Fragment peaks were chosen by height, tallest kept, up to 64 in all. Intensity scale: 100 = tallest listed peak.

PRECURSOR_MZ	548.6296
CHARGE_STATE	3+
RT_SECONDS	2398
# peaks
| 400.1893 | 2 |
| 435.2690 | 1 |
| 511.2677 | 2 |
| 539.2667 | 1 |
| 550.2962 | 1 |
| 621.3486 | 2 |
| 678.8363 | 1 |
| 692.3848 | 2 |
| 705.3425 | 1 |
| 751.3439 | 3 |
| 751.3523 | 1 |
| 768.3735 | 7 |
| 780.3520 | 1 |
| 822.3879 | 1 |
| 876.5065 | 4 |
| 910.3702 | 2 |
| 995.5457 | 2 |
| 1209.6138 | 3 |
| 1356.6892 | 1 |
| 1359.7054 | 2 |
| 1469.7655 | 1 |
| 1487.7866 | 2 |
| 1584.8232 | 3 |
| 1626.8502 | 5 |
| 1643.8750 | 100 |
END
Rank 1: RQDRPDAIAWFLR (confident, 99%)
Precursor error: -1.4 ppm | Cleavages seen: 9 of 12 | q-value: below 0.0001 | Source protein: Conserved hypothetical cytosolic protein (CCNA_03401, A0A0H3CET9) | Location: 101-113 | Species: Caulobacter vibrioides | Precursor neutral mass: 1642.867 Da | Residues whose order the peaks leave open: R4-D6, A7-I8
Peak identities: b3 (400.1893); y3 (435.2690); b4-NH3 (539.2667); y4 (621.3486); b11^2 (678.8363); y5 (692.3848); b6-NH3 (751.3523); b6 (768.3735); b7-NH3 (822.3879); y7 (876.5065); b10 (1209.6138); b11 (1356.6892); y11 (1359.7054); b12 (1469.7655); y12 (1487.7866); prec (1643.8750)

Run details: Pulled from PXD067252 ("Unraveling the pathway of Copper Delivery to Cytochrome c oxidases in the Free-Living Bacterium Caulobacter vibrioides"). The sample was sourced from Caulobacter vibrioides NA1000. Experimental condition: strain: NA1000; material: whole cells. Protein digestion was performed with trypsin. Which instrument? timsTOF Pro.